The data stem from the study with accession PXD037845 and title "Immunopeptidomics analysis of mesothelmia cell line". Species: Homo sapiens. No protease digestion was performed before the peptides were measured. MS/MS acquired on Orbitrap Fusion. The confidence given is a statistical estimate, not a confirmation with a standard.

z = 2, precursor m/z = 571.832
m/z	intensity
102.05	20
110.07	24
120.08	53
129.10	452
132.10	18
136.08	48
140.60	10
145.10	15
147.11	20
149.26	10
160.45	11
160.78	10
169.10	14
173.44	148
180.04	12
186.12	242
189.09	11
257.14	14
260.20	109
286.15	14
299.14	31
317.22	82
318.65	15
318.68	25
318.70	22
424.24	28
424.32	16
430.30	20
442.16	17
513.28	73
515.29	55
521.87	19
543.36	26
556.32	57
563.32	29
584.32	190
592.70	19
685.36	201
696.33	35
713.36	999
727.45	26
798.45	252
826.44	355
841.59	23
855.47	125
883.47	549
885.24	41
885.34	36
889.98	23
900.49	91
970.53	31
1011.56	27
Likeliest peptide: REVQAEIGKL - 99%
Calculated mass: 1141.6455 Da; Matched intensity: 71%; Protein: E3 ubiquitin-protein ligase BRE1B (RNF40, O75150); Species: Homo sapiens; Neutral mass: 1141.649 Da; Order not fixed by the main ion series: R1-E2, V3-Q4
Fragment ions: {"132.10": "y1 +L", "260.20": "y2 +K", "317.22": "y3 +G", "430.30": "y4 +I", "286.15": "b2 +RE", "513.28": "b4 +VQ", "584.32": "b5 +A", "713.36": "b6 +E", "826.44": "b7 +I", "883.47": "b8 +G", "1011.56": "b9 +K", "696.33": "b6-NH3", "556.32": "a5", "685.36": "a6", "798.45": "a7", "855.47": "a8", "563.32": "parent-NH3++", "186.12": "int. GK", "102.05": "imm. E"}